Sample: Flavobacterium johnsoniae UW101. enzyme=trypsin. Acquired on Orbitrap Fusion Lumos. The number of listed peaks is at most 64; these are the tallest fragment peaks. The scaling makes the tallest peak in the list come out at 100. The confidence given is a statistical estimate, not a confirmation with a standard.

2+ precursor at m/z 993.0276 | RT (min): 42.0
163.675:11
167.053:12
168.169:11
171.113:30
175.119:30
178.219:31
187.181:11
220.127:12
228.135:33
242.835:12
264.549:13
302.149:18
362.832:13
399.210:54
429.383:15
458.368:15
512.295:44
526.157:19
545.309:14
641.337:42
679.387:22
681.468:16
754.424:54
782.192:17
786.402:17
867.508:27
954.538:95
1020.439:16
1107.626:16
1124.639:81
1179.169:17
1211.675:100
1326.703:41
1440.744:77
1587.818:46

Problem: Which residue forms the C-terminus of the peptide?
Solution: Arginine, written R.

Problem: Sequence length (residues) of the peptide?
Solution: The peptide has 18 residues.

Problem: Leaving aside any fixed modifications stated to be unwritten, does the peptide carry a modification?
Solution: No modifications to list.

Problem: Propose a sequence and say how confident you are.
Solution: AVLNFNDSGLSILEISHR 99%

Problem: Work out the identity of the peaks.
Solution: 1211.675 y11; 954.538 y8; 1124.639 y10; 1440.744 y13; 754.424 y6; 399.210 y3; 1587.818 y14; 512.295 y4; 641.337 y5; 1326.703 y12; 228.135 int(LN); 171.113 b2; 175.119 y1; 867.508 y7; 1107.626 y10-NH3; 545.309 b5

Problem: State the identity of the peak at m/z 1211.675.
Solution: That's y11 at m/z 1211.675, in other words the last 11 residues (SGLSILEISHR), charge 1+.